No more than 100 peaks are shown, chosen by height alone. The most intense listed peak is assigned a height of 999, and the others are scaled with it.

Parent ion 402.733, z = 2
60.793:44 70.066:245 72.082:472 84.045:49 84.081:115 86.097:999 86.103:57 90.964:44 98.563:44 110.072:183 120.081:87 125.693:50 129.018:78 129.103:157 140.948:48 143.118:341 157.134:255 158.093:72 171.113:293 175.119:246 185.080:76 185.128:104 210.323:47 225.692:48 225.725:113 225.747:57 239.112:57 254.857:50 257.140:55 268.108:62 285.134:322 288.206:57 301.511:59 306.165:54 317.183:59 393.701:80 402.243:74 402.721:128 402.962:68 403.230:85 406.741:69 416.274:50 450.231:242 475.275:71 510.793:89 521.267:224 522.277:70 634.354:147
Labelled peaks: y1 175.12 | y4 450.23 | y5 521.27 | y6 634.35 | b2 171.11 | y1-NH3 158.09 | a2 143.12 | internal AL-CO 157.13 | internal AL 185.13 | V immonium 72.08 | L/I immonium 86.10
Top hit: VALASSTR 0.95
PTMs: none; Formula: C33H61N11O12; Cleavages seen: 4 of 7; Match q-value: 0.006; Residues the ladder does not order: V1-A2, S5-T7

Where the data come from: Origin (species): Streptomyces peucetius subsp. caesius. Protease for the digest: trypsin. Tandem mass spectra were obtained on Q Exactive HF by means of HCD fragmentation.